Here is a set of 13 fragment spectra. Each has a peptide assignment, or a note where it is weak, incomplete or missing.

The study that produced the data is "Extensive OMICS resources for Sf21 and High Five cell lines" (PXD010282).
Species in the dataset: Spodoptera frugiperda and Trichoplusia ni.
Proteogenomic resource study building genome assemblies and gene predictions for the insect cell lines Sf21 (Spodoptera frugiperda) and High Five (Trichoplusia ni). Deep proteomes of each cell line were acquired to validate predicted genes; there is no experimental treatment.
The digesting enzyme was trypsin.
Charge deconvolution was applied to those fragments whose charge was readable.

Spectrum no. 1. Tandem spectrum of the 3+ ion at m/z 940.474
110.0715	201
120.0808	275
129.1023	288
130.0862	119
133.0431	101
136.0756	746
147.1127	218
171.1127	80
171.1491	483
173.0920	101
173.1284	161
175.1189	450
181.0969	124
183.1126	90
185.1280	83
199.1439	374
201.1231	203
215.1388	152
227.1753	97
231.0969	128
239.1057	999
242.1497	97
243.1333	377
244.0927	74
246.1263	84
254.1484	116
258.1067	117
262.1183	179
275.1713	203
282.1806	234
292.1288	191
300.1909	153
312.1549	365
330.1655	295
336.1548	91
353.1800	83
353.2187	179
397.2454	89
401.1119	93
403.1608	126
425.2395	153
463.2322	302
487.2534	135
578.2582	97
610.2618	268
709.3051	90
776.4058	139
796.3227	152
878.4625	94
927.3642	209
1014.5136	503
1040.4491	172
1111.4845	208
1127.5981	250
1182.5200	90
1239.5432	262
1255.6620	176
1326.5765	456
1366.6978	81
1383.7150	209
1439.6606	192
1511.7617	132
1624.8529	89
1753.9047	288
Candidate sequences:
1. VVTAYQEC[Carbamidomethyl]IELQQQLHTC[Carbamidomethyl]TNILR with an M+2 precursor: 0.99
Calculated mass: 2816.3949 Da
Cleavages seen: 11 of 22
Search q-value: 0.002
Measured neutral mass: 2818.400 Da (M+2 peak)
Annotated peaks:
110.0715  imm. H
133.0431  imm. C(cam)
136.0756  imm. Y
171.1491  a2
175.1189  y1
199.1439  b2
282.1806  b3-H2O
300.1909  b3
336.1548  int TAY
353.2187  b4-H2O
403.1608  int EC[Carbamidomethyl]I
776.4058  y6
1014.5136  y8
1127.5981  y9
1255.6620  y10
1366.6978  y11-NH3
1383.7150  y11
1511.7617  y12
1624.8529  y13
1753.9047  y14

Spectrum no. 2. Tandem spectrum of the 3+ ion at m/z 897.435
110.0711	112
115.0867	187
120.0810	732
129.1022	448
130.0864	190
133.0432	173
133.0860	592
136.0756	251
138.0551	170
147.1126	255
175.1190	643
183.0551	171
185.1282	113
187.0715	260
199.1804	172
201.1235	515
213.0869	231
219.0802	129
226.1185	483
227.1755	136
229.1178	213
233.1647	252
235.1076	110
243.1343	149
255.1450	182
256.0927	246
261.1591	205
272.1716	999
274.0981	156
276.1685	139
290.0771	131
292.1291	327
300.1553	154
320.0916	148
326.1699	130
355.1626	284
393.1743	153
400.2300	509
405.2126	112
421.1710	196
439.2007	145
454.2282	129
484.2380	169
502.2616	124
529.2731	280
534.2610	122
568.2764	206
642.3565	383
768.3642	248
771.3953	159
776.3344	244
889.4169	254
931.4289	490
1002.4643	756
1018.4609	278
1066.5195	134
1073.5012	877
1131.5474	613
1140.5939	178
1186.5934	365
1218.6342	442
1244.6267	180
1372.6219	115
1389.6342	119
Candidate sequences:
1. GTDFINGNSPTVADLLAAC[Carbamidomethyl]ELEQPR with an M+2 precursor: 0.70
2. GTDFIN[Deamidated]GNSPTVADLLAAC[Carbamidomethyl]ELEQPR with an M+1 precursor: 0.20
3. GTDFINGN[Deamidated]SPTVADLLAAC[Carbamidomethyl]ELEQPR with an M+1 precursor: 0.05
Measured neutral mass: 2689.283 Da (M+2 peak)
Annotated peaks under the best match:
120.0810  imm. F
133.0432  imm. C(cam)
175.1190  y1
185.1282  int LA
187.0715  int AD
199.1804  int LL-CO
201.1235  int TV
226.1185  int QP
227.1755  int LL
229.1178  int DL
233.1647  int FI-CO
243.1343  int EL
255.1450  y2-NH3
256.0927  b3-H2O
261.1591  int FI
272.1716  y2
300.1553  int ADL
355.1626  int EQP
393.1743  a4
400.2300  y3
421.1710  b4
484.2380  int PTVAD
529.2731  y4
534.2610  b5
642.3565  y5
771.3953  y6
931.4289  y7
1002.4643  y8
1073.5012  y9
1186.5934  y10
1389.6342  b14

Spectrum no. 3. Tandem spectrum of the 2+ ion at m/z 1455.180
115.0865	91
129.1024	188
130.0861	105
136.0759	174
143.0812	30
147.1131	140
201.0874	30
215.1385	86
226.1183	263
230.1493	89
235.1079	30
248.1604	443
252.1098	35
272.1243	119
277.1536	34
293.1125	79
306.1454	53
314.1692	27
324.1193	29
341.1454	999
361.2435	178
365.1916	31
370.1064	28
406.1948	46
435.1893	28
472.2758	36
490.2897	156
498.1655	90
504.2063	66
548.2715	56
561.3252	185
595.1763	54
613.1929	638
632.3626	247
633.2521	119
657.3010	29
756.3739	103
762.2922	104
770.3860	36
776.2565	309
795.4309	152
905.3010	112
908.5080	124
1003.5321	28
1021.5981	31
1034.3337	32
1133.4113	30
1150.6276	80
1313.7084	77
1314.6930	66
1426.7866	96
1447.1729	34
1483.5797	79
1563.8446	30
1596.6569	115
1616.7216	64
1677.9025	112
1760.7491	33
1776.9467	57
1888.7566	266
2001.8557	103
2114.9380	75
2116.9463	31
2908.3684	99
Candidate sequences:
1. C[Pyro-carbamidomethyl]EPQDYEEVVNHLYEILYAAEITK: 0.70
Measured neutral mass: 2908.345 Da
Annotated peaks:
115.0865  int AA-CO
129.1024  y1-H2O
130.0861  y1-NH3
136.0759  imm. Y
143.0812  int AA
147.1131  y1
201.0874  int AE
215.1385  int IT
226.1183  int PQ
230.1493  y2-H2O
235.1079  int YA
248.1604  y2
252.1098  int NH
272.1243  int AAE
277.1536  int LY
293.1125  int YE
306.1454  int YAA
314.1692  int AEI
341.1454  int PQD
361.2435  y3
365.1916  int NHL
370.1064  b3
406.1948  int LYE
435.1893  int YAAE
472.2758  y4-H2O
490.2897  y4
498.1655  b4
504.2063  int PQDY
561.3252  y5
595.1763  b5-H2O
613.1929  b5
632.3626  y6
633.2521  int PQDYE
762.2922  int PQDYEE
776.2565  b6
795.4309  y7
905.3010  b7
908.5080  y8
1021.5981  y9
1034.3337  b8
1133.4113  b9
1150.6276  y10
1313.7084  y11
1426.7866  y12
1483.5797  b12
1563.8446  y13
1596.6569  b13
1677.9025  y14
1776.9467  y15
1888.7566  b15
2001.8557  b16
2114.9380  b17

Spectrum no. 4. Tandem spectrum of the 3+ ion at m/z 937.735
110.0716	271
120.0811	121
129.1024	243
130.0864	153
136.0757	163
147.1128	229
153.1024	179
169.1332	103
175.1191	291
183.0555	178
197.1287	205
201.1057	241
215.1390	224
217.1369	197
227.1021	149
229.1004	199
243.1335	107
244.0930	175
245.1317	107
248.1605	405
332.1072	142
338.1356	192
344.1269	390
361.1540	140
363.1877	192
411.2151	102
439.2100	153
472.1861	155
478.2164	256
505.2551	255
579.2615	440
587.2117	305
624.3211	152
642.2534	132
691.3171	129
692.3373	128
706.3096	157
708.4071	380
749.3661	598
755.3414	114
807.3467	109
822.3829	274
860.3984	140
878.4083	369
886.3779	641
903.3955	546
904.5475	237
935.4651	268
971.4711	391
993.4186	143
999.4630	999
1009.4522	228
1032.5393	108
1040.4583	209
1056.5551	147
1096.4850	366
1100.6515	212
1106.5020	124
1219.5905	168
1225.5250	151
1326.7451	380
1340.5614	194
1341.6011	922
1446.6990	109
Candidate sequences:
1. MLLEHM[Oxidation]DIPMDQDESMEGLTDDTK with an M+1 precursor: 0.98
Calculated mass: 2809.1802 Da
Cleavages seen: 15 of 23
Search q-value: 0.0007
Measured neutral mass: 2810.183 Da (M+1 peak)
Annotated peaks:
110.0716  imm. H
129.1024  y1-H2O
130.0864  y1-NH3
147.1128  y1
217.1369  a2
245.1317  b2
248.1605  y2
332.1072  int DES
344.1269  int PMD
363.1877  y3
472.1861  int PMDQ
478.2164  y4
579.2615  y5
587.2117  int PMDQD
624.3211  b5
749.3661  y7
822.3829  b7-CH4SO
860.3984  y8-H2O
878.4083  y8
886.3779  b7
935.4651  b8-CH4SO
971.4711  a8
999.4630  b8
1009.4522  y9
1096.4850  y10
1225.5250  y11
1340.5614  y12

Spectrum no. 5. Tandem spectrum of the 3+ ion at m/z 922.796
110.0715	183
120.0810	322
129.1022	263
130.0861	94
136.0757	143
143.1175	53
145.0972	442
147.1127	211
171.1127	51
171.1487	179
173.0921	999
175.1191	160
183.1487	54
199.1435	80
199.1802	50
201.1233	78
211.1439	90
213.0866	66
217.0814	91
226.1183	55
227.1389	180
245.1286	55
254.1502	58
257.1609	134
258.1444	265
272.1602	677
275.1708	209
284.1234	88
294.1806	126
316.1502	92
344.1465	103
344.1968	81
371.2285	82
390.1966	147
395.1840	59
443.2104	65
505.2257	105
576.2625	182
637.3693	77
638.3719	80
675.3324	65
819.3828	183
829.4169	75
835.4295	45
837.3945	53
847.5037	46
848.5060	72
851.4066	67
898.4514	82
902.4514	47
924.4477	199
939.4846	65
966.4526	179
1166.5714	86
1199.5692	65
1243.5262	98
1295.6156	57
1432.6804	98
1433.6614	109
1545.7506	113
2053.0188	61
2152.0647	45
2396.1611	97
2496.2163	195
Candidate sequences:
1. TAVVEDVAWHLLHESLFGSVADDQK: 0.99
Calculated mass: 2765.3661 Da
Cleavages seen: 18 of 24
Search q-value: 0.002
Measured neutral mass: 2765.366 Da
Cleavage: one end was not made by the enzyme
Annotated peaks:
110.0715  imm. H
120.0810  imm. F
129.1022  y1-H2O
130.0861  y1-NH3
143.1175  int AV-CO
145.0972  a2
147.1127  y1
171.1127  int AV
171.1487  int VV-CO
173.0921  b2
199.1435  int VV
201.1233  int SL
217.0814  int ES
254.1502  b3-H2O
257.1609  y2-H2O
258.1444  y2-NH3
272.1602  b3
275.1708  y2
344.1465  int VED
371.2285  b4
390.1966  y3
395.1840  int AWH
443.2104  int VVED
505.2257  y4
576.2625  y5
675.3324  y6
819.3828  y8
835.4295  b15-H2O 2+
898.4514  y16 2+
966.4526  y9
1166.5714  y11
1295.6156  y12
1432.6804  y13
1545.7506  y14
2053.0188  y18
2152.0647  y19
2396.1611  y21

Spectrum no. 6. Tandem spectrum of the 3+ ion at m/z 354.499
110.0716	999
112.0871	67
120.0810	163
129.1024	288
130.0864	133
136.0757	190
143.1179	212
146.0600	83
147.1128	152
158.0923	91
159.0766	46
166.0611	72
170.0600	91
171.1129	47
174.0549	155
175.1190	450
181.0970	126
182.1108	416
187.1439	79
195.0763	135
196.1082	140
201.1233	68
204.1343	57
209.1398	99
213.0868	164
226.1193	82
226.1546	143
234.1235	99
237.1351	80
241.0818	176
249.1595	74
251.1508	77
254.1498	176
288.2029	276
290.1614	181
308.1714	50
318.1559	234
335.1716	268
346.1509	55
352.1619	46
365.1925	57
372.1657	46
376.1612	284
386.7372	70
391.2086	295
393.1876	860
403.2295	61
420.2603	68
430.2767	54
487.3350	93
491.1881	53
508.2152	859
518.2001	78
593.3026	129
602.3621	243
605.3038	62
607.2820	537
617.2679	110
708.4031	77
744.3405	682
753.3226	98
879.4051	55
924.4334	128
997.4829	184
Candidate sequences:
1. M[Oxidation]GIHVDW[Dioxidation]R: 0.90
Calculated mass: 1060.4760 Da
Cleavages seen: 5 of 7
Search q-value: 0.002
Measured neutral mass: 1060.475 Da
Annotated peaks:
110.0716  imm. H
112.0871  imm. R-NH3
143.1179  int GI-CO
158.0923  y1-NH3
171.1129  int GI
175.1190  y1
209.1398  int HV-CO
237.1351  int HV
251.1508  int IH
254.1498  b3-CH4SO
308.1714  int GIH
352.1619  int HVD
376.1612  y2-NH3
391.2086  b4-CH4SO
393.1876  y2
491.1881  y3-NH3
508.2152  y3
605.3038  b6-CH4SO
607.2820  y4
744.3405  y5

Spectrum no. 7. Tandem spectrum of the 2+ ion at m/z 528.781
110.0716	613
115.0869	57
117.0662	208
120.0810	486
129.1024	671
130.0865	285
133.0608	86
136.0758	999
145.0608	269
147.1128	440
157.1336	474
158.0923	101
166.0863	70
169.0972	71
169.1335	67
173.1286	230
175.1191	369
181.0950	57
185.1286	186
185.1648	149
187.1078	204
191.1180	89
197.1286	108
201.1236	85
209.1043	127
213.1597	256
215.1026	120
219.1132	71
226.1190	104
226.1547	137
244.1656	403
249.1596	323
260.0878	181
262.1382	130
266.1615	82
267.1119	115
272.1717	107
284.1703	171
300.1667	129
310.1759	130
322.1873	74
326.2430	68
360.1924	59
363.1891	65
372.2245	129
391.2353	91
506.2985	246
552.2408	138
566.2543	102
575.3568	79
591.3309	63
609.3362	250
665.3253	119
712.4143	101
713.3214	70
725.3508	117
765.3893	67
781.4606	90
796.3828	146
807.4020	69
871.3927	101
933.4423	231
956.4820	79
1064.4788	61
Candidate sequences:
1. VDEHALFPK with an M+1 precursor: 0.99
Calculated mass: 1054.5447 Da
Cleavages seen: 8 of 8
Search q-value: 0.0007
Measured neutral mass: 1055.547 Da (M+1 peak)
Annotated peaks:
110.0716  imm. H
120.0810  imm. F
129.1024  y1-H2O
130.0865  y1-NH3
147.1128  y1
187.1078  a2
215.1026  b2
226.1547  y2-H2O
244.1656  y2
322.1873  int HAL
391.2353  y3
552.2408  b5
575.3568  y5
665.3253  b6
712.4143  y6
956.4820  y8

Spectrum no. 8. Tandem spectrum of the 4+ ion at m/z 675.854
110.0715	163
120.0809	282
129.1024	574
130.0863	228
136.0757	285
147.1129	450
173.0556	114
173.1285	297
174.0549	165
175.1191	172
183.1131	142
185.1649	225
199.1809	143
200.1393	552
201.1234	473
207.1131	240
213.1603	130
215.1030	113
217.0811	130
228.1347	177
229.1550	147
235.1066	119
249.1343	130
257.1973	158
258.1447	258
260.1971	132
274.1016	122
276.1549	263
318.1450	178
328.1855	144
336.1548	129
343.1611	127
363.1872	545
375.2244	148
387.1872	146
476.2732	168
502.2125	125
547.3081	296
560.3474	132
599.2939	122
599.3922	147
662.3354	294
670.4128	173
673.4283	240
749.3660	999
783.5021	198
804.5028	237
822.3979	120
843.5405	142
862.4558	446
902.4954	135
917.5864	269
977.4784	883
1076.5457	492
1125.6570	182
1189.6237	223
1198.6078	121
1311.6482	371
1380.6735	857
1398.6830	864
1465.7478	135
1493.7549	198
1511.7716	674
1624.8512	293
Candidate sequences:
1. KKPNENVSLADN[Deamidated]SLLVDISDALSEK: 0.45
2. KKPNEN[Deamidated]VSLADNSLLVDISDALSEK: 0.25
3. KKPN[Deamidated]ENVSLADNSLLVDISDALSEK: 0.25
Organism: Spodoptera frugiperda
Measured neutral mass: 2699.387 Da
Annotated peaks under the best match:
129.1024  b2 2+
130.0863  y1-NH3
147.1129  y1
173.1285  int SL-CO
183.1131  int SL-H2O
185.1649  int LV-CO
201.1234  int SL
213.1603  int LV
215.1030  int VD
217.0811  int SE
257.1973  b2
258.1447  y2-H2O
274.1016  int SDA
276.1549  y2
328.1855  int LVD
343.1611  int ENV
363.1872  y3
387.1872  int SLAD
476.2732  y4
547.3081  y5
662.3354  y6
749.3660  y7
862.4558  y8
977.4784  y9
1076.5457  y10
1189.6237  y11
1311.6482  b12
1380.6735  b13-H2O
1398.6830  b13
1493.7549  b14-H2O
1511.7716  b14
1624.8512  b15

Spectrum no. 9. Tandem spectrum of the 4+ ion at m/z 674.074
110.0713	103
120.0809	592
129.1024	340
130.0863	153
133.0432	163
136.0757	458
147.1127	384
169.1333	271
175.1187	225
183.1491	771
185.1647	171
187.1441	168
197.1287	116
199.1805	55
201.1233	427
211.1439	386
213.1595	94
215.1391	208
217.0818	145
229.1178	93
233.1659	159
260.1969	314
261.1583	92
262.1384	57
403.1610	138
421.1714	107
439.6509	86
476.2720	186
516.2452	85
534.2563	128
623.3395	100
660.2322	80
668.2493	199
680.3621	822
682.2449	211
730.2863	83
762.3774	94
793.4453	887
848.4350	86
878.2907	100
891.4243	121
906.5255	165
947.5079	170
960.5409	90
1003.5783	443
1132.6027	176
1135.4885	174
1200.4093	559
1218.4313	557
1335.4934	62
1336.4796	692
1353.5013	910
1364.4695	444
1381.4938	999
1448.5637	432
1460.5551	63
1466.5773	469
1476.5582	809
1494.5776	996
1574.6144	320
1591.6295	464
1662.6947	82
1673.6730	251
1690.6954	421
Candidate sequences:
1. QAQADNPDPENYIPVPIIGFSEIK and a calcium ion in place of two protons (+37.947 Da), position not fixed by the fragments: 0.90
Measured neutral mass: 2692.267 Da
Annotated peaks:
120.0809  imm. F
129.1024  y1-H2O
130.0863  y1-NH3
136.0757  imm. Y
147.1127  y1
169.1333  int PV-CO
183.1491  int IP-CO
197.1287  int PV
211.1439  int IP
217.0818  int SE
260.1969  y2
421.1714  int GFSE
476.2720  y4
623.3395  y5
680.3621  y6
793.4453  y7
878.2907  b8
906.5255  y8
1003.5783  y9
1200.4093  b11-H2O
1218.4313  b11
1353.5013  a12
1364.4695  b12-NH3
1381.4938  b12
1466.5773  a13
1476.5582  b13-H2O
1494.5776  b13
1574.6144  b14-NH3
1591.6295  b14
1662.6947  a15
1673.6730  b15-NH3
1690.6954  b15

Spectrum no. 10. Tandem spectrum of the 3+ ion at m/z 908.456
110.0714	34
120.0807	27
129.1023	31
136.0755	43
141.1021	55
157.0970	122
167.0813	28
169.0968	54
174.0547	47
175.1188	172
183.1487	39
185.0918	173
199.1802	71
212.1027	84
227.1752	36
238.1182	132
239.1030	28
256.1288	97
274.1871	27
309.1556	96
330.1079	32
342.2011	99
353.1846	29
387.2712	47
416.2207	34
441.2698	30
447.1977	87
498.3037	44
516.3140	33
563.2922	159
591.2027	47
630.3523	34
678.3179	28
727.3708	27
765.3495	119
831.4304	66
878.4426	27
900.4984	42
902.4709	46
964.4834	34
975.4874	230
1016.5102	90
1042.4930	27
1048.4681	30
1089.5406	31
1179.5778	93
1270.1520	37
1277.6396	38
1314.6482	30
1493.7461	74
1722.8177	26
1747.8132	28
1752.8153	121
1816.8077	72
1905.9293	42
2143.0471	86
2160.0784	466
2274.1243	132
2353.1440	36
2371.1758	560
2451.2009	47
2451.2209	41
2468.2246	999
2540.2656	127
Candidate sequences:
1. SPAPPNPALRPTYQGSNPISDVW[Dioxidation]AR: 0.85
Calculated mass: 2722.3463 Da
Cleavages seen: 13 of 24
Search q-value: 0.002
Measured neutral mass: 2722.346 Da
Annotated peaks:
136.0755  imm. Y
141.1021  int PA-CO
157.0970  a2
167.0813  b2-H2O
169.0968  int PA
175.1188  y1
185.0918  b2
212.1027  int PN
238.1182  b3-H2O
256.1288  b3
309.1556  int PPN
353.1846  b4
447.1977  y3-NH3
563.2922  y4
678.3179  y5
765.3495  y6
878.4426  y7
975.4874  y8
1089.5406  y9
1722.8177  y15
2143.0471  b21-H2O
2160.0784  y19
2274.1243  y20
2371.1758  y21
2451.2009  y22-NH3
2468.2246  y22

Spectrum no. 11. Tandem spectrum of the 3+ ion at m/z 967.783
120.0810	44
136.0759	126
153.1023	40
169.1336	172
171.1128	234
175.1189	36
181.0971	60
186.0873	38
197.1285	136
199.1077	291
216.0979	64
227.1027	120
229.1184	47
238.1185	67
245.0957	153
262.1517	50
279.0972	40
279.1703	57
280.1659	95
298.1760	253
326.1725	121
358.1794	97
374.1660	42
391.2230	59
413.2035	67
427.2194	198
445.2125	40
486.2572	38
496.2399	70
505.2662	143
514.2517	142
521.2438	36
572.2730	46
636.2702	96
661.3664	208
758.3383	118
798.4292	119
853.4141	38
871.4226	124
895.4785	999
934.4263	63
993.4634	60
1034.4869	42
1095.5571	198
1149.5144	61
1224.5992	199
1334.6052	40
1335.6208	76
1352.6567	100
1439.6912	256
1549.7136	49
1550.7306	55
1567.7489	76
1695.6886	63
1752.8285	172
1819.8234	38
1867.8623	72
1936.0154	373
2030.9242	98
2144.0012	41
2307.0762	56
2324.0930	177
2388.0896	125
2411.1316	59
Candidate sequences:
1. TPVESPM[Oxidation]IYDGQQSQEEAPHRPEFL: 0.95
Calculated mass: 2900.3287 Da
Cleavages seen: 18 of 24
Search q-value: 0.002
Organism: Spodoptera frugiperda
Measured neutral mass: 2900.327 Da
Cleavage: one end was not made by the enzyme
Annotated peaks:
120.0810  imm. F
136.0759  imm. Y
169.1336  int PV-CO
171.1128  a2
181.0971  b2-H2O
186.0873  int GQ
197.1285  int PV
199.1077  b2
216.0979  int QS
227.1027  int PE
229.1184  int VE
245.0957  int PM[Oxidation]
279.0972  int YD
279.1703  y2
280.1659  b3-H2O
298.1760  b3
326.1725  int PVE
358.1794  int PM[Oxidation]I
391.2230  int PHR
413.2035  int PVES
427.2194  b4
445.2125  int SPM[Oxidation]I
486.2572  a5
496.2399  b5-H2O
505.2662  y4
514.2517  b5
521.2438  int PM[Oxidation]IY
636.2702  int PM[Oxidation]IYD
661.3664  y5
758.3383  b7
798.4292  y6
853.4141  b8-H2O
871.4226  b8
895.4785  y7
934.4263  y16 2+
1034.4869  b9
1095.5571  y9
1149.5144  b10
1224.5992  y10
1334.6052  b12
1335.6208  y11-NH3
1352.6567  y11
1439.6912  y12
1550.7306  y13-NH3
1567.7489  y13
1752.8285  y15
1867.8623  y16
2030.9242  y17
2144.0012  y18
2324.0930  y20-CH4SO
2388.0896  y20
2411.1316  y21-CH4SO

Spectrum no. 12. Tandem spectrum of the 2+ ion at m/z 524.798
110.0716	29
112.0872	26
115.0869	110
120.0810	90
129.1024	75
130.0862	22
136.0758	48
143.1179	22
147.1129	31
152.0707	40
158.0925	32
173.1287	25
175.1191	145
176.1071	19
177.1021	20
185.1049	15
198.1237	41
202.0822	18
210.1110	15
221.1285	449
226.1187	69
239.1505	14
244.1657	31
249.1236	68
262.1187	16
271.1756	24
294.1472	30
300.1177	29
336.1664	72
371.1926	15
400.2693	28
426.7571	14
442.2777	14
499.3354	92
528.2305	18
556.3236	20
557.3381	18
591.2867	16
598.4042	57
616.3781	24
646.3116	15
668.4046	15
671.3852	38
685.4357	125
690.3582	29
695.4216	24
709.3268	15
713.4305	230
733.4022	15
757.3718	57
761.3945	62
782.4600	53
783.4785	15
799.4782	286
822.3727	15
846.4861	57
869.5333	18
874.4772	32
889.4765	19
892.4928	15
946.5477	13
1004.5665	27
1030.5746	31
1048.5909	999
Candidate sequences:
1. TFNSVVRPK with an M+1 precursor: 0.90
Calculated mass: 1046.5873 Da
Cleavages seen: 8 of 8
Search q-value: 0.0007
Measured neutral mass: 1047.581 Da (M+1 peak)
Annotated peaks:
112.0872  imm. R-NH3
120.0810  imm. F
129.1024  y1-H2O
130.0862  y1-NH3
147.1129  y1
221.1285  a2
244.1657  y2
249.1236  b2
400.2693  y3
442.2777  int SVVR
499.3354  y4
598.4042  y5
668.4046  y6-NH3
685.4357  y6
782.4600  y7-NH3
799.4782  y7
946.5477  y8

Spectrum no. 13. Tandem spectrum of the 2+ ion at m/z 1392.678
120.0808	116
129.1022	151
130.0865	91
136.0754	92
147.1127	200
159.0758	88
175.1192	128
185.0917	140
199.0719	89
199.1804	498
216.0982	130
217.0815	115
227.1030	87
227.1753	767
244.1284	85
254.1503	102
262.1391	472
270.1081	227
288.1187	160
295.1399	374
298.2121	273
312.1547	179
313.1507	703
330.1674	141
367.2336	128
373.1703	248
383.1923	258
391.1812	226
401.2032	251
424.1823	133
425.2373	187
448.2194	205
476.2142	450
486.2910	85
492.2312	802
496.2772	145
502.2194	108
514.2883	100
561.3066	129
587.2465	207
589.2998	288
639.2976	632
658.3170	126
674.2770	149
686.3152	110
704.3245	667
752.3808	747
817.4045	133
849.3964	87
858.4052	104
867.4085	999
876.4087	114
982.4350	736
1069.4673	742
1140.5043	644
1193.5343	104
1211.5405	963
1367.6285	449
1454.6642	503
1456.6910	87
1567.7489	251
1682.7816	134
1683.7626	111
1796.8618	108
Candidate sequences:
1. ILASEPSQYLDLSGVAASN[Deamidated]DLFTEDK: 0.99
Calculated mass: 2783.3389 Da
Cleavages seen: 18 of 25
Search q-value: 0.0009
Organism: Spodoptera frugiperda
Measured neutral mass: 2783.341 Da
Annotated peaks:
120.0808  imm. F
129.1022  y1-H2O
130.0865  y1-NH3
136.0754  imm. Y
147.1127  y1
159.0758  int AS
185.0917  int PS
199.0719  int SE-H2O
199.1804  a2
216.0982  int SQ
217.0815  int SE
227.1030  int EP
227.1753  b2
244.1284  y2-H2O
262.1391  y2
270.1081  int ASE-H2O
288.1187  int ASE
295.1399  int PSQ-H2O
298.2121  b3
313.1507  int PSQ
367.2336  b4-H2O
373.1703  y3-H2O
391.1812  y3
401.2032  int LASE
476.2142  int PSQY
486.2910  a5
492.2312  y4
496.2772  b5-H2O
514.2883  b5
589.2998  int PSQYL
639.2976  y5
704.3245  int PSQYLD
752.3808  y6
849.3964  y7-H2O
867.4085  y7
982.4350  y8
1069.4673  y9
1140.5043  y10
1193.5343  y11-H2O
1211.5405  y11
1367.6285  y13
1454.6642  y14
1567.7489  y15
1682.7816  y16